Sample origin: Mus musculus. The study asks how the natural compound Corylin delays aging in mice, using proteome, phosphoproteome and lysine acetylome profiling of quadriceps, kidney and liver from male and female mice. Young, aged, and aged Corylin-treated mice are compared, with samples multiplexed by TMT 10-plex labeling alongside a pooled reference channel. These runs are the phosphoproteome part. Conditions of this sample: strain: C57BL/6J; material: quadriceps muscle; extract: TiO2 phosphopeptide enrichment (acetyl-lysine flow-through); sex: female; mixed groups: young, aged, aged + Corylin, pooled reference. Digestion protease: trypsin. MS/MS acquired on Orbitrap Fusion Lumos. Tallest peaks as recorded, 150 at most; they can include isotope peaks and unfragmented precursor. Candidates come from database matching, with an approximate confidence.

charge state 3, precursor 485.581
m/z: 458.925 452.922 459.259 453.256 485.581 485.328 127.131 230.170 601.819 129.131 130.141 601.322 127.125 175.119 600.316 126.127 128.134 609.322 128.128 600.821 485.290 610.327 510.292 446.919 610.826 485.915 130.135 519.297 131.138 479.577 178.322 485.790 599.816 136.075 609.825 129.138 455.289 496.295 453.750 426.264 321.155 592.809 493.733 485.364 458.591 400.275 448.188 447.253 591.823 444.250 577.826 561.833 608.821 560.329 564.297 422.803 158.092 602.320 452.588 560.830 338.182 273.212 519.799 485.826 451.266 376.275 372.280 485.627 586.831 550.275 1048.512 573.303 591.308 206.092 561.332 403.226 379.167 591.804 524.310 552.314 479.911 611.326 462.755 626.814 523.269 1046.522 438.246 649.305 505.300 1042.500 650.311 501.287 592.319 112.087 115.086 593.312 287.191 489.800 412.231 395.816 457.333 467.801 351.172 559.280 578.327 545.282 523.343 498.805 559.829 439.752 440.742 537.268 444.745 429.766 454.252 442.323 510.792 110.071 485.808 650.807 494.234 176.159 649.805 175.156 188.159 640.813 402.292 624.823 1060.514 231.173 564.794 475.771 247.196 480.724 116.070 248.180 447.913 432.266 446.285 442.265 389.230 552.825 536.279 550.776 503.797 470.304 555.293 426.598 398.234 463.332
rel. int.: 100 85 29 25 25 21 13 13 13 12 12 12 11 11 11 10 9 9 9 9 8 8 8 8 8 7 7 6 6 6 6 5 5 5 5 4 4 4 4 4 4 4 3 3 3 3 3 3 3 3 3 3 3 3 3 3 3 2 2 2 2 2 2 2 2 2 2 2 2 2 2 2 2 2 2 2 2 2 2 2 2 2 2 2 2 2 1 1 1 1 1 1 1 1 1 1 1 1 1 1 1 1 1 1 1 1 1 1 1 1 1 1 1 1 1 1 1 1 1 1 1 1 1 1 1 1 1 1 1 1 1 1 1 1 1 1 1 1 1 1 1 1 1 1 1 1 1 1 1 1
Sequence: [TMT6plex]-C[Methylthio]S[Phospho]K[TMT6plex]TLYR
Estimated confidence: 0.99
Runners-up: none
Molecular formula: C54[13C]8H106N13[15N]2O18PS2
Calculated mass: 1453.7228 Da
Intensity explained: 44%
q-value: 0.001
Protein: Titin (Ttn, A2ASS6)
Position in protein: 31380-31386
Assigned peaks: 175.12 y1 +R | 338.18 y2 +Y | 451.27 y3 +L | 552.31 y4 +T | 455.29 y5^2+ +K[TMT6plex] | 379.17 b1 +[TMT6plex]-C[Methylthio] | 559.28 b5^2+ | 640.81 b6^2+ +Y | 158.09 y1-NH3 | 321.16 y2-NH3 | 446.29 y5-H2O^2+ | 489.80 y6-H3PO4^2+ | 448.19 b2-H3PO4 | 403.23 b3-H3PO4^2+ | 453.75 b4-H3PO4^2+ | 493.73 b4-H2O^2+ | 510.29 b5-H3PO4^2+ | 550.28 b5-H2O^2+ | 591.82 b6-H3PO4^2+ | 351.17 a1 | 452.92 precursor-H3PO4^3+ | 479.58 precursor-H2O^3+ | 485.58 precursor^3+ | 112.09 immonium R-NH3 | 136.08 immonium Y | 230.17 cleaved tag | 126.13 tag reporter | 127.13 tag reporter | 127.13 tag reporter | 128.13 tag reporter | 128.13 tag reporter | 129.13 tag reporter | 129.14 tag reporter | 130.14 tag reporter | 130.14 tag reporter | 131.14 tag reporter | 231.17 cleaved tag isotope | 453.26 precursor-H3PO4^3+ isotope | 454.25 b4-H3PO4^2+ isotope | 479.91 precursor-H2O^3+ isotope | 494.23 b4-H2O^2+ isotope | 510.79 b5-H3PO4^2+ isotope | 550.78 b5-H2O^2+ isotope